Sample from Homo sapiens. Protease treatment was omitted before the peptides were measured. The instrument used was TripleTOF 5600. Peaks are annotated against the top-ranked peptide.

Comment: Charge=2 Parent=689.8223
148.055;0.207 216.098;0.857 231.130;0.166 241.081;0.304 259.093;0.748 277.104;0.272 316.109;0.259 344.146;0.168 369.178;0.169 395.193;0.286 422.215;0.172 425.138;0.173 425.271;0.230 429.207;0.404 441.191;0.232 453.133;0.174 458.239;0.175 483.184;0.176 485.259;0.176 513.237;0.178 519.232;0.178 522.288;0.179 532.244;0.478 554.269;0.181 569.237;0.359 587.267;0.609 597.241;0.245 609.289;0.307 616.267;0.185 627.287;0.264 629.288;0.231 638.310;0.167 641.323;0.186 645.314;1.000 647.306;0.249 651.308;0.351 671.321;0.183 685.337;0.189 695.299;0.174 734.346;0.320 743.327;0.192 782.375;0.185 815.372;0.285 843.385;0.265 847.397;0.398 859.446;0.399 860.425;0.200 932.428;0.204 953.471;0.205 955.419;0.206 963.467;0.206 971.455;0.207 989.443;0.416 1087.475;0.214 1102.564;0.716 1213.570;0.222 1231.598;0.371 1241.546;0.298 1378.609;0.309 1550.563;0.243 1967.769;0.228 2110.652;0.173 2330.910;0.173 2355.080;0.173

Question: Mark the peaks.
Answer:
y(1) +E 148.055
y(2) +E 277.104
y(4) +EL 519.232
y(5) +Q 647.306
y(6) +S 734.346
y(7) +I 847.397
b(2) +SQ 216.098
b(5) +STQ 532.244
b(6) +I 645.314
b(8) +SQ 860.425
b(9) +E 989.443
b(10) +L 1102.564
b(11) +E 1231.598
y(2)-H2O 259.093
y(5)-H2O 629.288
b(6)-H2O 627.287
b(8)-NH3 843.385
b(9)-H2O 971.455
b(11)-H2O 1213.570

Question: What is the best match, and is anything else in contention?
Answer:
- SQSTQISQELEE 0.99

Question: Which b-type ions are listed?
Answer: b2, b5, b6, b8, b9, b10 and b11.

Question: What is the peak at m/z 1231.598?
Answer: For m/z 1231.598, the assignment is b(11): the first 11 residues (SQSTQISQELE), charge 1+.

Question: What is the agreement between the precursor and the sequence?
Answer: The calculated m/z is 689.8203, so the error is +3.0 ppm.

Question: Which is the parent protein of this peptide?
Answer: Low affinity immunoglobulin epsilon Fc receptor (FCER2, P06734), residues 83 to 94.